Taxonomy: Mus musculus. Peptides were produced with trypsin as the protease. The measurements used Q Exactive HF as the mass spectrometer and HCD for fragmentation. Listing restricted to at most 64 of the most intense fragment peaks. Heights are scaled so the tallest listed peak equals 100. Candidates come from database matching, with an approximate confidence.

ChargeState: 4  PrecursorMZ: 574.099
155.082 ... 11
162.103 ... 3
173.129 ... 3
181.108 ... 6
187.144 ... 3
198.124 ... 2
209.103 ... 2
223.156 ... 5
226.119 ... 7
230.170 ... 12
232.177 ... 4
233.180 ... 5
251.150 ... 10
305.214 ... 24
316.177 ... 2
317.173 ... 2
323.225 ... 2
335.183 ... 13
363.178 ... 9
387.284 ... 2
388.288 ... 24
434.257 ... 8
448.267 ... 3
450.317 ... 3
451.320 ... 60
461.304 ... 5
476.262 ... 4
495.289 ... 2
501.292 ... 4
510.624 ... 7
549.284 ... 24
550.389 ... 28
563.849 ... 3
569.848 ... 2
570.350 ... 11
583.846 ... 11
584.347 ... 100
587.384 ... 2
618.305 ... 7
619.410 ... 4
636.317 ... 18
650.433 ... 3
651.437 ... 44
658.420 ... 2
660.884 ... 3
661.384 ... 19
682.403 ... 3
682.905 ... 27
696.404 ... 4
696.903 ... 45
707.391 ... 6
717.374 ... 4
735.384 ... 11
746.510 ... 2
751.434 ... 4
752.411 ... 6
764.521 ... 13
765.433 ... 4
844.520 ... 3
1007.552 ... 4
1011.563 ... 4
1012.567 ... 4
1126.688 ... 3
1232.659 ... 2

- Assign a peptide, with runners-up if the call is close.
  [+304.2071]-EDSVK[+304.2071]PGAHLTVK[+304.2071]
Confidence: 99%

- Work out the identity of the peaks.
  155.08 internal-PG, 181.11 internal-AH-CO, 209.10 internal-AH, 223.16 internal-HL-CO, 226.12 internal-PGA, 251.15 internal-HL, 305.21 tag ion, 363.18 internal-PGAH, 434.26 b1, 451.32 y1, 476.26 internal-PGAHL, 510.62 b9+++, 549.28 b2, 550.39 y2, 563.85 y8++, 584.35 b5++, 587.38 internal-K[+304.2071]PG, 618.31 b3-H2O, 619.41 internal-SVK[+304.2071], 636.32 b3, 651.44 y3, 658.42 internal-K[+304.2071]PGA, 661.38 b7++, 696.90 b8++, 707.39 a4, 717.37 b4-H2O, 735.38 b4, 746.51 y4-H2O, 764.52 y4, 765.43 b9++, 1126.69 y8

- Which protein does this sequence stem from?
  Heterogeneous nuclear ribonucleoprotein A3 (Hnrnpa3, Q8BG05), residues 114 to 126; the same sequence is also encoded elsewhere (other genes: 1).

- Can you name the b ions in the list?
  b1, b2, b3, b4, b5, b7, b8 and b9.

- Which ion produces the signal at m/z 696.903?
  What appears at m/z 696.903 is b8++, namely the first 8 residues (EDSVKPGA), charge 2+.

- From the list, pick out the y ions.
  y1, y2, y3, y4 and y8.